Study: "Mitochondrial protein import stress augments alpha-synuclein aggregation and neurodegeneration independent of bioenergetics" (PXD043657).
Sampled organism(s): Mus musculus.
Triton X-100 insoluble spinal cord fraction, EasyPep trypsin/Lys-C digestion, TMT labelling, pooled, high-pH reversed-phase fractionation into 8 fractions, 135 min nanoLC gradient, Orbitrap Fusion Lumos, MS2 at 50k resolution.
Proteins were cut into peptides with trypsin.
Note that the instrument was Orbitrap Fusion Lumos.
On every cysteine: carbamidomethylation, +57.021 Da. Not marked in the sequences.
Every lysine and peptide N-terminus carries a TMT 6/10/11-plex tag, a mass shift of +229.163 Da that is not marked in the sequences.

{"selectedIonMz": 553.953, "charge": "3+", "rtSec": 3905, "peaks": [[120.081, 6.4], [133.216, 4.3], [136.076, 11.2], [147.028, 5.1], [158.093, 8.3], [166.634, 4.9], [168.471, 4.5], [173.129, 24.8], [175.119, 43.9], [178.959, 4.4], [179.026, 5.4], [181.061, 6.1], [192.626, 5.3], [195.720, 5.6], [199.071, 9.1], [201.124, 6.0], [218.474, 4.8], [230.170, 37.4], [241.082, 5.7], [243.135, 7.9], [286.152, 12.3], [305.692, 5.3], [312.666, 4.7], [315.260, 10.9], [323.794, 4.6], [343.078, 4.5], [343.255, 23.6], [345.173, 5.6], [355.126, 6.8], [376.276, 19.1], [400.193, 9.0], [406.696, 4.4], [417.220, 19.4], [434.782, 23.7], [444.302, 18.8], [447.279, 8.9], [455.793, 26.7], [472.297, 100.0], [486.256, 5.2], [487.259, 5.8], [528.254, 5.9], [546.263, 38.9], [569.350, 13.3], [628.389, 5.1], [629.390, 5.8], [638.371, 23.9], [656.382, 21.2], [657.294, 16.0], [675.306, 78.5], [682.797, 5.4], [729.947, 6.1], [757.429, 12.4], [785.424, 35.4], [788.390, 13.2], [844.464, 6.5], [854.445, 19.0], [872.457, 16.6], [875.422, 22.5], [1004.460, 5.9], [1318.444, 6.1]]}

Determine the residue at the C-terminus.
Arginine (R)

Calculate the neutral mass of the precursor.
(m/z − 1.00728) × 3 = 1658.837 Da.

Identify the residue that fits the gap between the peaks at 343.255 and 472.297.
Observed difference: 129.042. Matching residue: glutamate (E). Residue mass: 129.043.

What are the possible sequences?
LEPSESLEENQR
How sure: 0.99
Alternative assignments: n/a

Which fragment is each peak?
175.119 (y1 +R), 417.220 (y3 +NQ), 546.263 (y4 +E), 675.306 (y5 +E), 788.390 (y6 +L), 875.422 (y7 +S), 1004.460 (y8 +E), 343.255 (b1 +L), 472.297 (b2 +E), 569.350 (b3 +P), 656.382 (b4 +S), 785.424 (b5 +E), 872.457 (b6 +S), 158.093 (y1-NH3), 286.152 (y2-NH3), 400.193 (y3-NH3), 528.254 (y4-H2O), 657.294 (y5-H2O), 638.371 (b4-H2O), 854.445 (b6-H2O), 315.260 (a1), 444.302 (a2), 628.389 (a4), 757.429 (a5), 844.464 (a6), 173.129 (internal SL-CO), 201.124 (internal SL), 243.135 (internal LE), 230.170 (tag ion)

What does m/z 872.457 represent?
m/z 872.457 is assigned as b6, that is, the first 6 residues (LEPSES), charge 1+.

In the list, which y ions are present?
y1, y3, y4, y5, y6, y7 and y8.

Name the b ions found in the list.
b1, b2, b3, b4, b5 and b6.